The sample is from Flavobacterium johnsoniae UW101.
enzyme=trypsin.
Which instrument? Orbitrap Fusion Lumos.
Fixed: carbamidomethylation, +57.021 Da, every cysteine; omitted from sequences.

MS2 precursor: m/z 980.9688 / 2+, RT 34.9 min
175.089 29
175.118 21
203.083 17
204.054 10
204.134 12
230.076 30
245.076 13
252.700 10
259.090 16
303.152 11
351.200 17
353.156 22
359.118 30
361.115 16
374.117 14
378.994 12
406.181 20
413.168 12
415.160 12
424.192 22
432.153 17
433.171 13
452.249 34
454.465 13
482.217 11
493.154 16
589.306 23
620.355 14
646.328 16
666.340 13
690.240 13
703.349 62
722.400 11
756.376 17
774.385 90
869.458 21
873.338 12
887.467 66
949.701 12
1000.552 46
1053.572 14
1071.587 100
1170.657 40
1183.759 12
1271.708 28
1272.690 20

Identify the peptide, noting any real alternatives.
AMNDEETVALIAGGHTFGK (confidence 0.99)

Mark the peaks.
175.09 -> a2 | 203.08 -> b2 | 204.13 -> y2 | 230.08 -> ND internal | 245.08 -> DE internal | 259.09 -> EE internal | 351.20 -> y3 | 353.16 -> GGHT internal | 359.12 -> NDE internal | 361.12 -> MND internal | 374.12 -> DEE internal | 432.15 -> b4 | 452.25 -> y4 | 589.31 -> y5 | 646.33 -> y6 | 690.24 -> b6 | 703.35 -> y7 | 756.38 -> y8-18 | 774.39 -> y8 | 869.46 -> y9-18 | 887.47 -> y9 | 1000.55 -> y10 | 1053.57 -> y11-18 | 1071.59 -> y11 | 1170.66 -> y12 | 1271.71 -> y13

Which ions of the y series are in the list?
y2, y3, y4, y5, y6, y7, y8, y9, y10, y11, y12 and y13.

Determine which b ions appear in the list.
b2, b4 and b6.

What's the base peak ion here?
The peak at m/z 1071.587 belongs to y11, i.e. the last 11 residues (ALIAGGHTFGK), charge 1+.

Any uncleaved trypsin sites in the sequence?
It has none.